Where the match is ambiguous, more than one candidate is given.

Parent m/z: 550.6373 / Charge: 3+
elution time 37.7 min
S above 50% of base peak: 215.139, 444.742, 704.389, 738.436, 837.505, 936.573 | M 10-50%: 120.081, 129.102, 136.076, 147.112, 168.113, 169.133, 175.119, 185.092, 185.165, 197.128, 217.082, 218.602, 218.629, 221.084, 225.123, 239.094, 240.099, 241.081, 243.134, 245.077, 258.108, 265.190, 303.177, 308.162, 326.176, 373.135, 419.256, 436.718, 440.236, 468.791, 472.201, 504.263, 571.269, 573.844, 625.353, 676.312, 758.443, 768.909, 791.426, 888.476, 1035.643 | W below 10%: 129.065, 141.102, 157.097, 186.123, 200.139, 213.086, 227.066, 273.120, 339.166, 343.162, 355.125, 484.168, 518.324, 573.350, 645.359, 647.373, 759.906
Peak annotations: 175.119 = y1 | 303.177 = y2 | 440.236 = y3 | 625.353 = y4 | 738.436 = y5 | 837.505 = y6 | 419.256 = y6++ | 936.573 = y7 | 468.791 = y7++ | 1035.643 = y8 | 518.324 = y8++ | 704.389 = y11++ | 768.909 = y12++ | 243.134 = b2 | 573.844 = y9-NH3++ | 759.906 = y12-H2O++ | 225.123 = b2-H2O | 215.139 = a2 | 217.082 = internal-ED-CO | 227.066 = internal-ED-H2O | 240.099 = internal-EQ-H2O | 245.077 = internal-ED | 258.108 = internal-EQ | 355.125 = internal-DEQ-H2O | 373.135 = internal-DEQ | 472.201 = internal-DEQV
Possible sequences:
  LEDEQVVVLK[Carbamidomethyl]HQR | very likely
Modifications: carbamidomethylation on K10
Molecular formula: C71H120N22O23
Bond coverage: 10 of 12
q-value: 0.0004
Observed mass: 1648.890 Da
Residues the ladder does not order: D3-Q5

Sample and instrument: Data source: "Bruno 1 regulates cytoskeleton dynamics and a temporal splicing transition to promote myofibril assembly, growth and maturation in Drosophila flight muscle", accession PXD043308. The sample was taken from Drosophila melanogaster. Experimental condition: material: flight muscle. Protease for the digest: trypsin. Fragment spectra were generated by HCD and measured on Q Exactive HF.